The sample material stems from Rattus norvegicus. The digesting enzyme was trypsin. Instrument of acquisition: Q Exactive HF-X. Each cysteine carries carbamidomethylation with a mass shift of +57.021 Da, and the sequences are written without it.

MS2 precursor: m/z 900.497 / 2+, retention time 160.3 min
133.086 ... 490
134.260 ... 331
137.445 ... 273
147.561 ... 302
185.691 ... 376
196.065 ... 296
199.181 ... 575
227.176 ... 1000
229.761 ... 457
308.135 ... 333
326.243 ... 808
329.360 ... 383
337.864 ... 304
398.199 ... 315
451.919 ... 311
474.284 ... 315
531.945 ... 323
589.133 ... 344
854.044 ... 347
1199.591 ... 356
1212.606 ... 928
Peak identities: 1212.61 is y9, 227.18 is b2 +LL, 326.24 is b3 +V, 199.18 is a2
Best hit: LLVVYPWTQRYFSK
Estimated confidence: weak
Observed mass: 1798.979 Da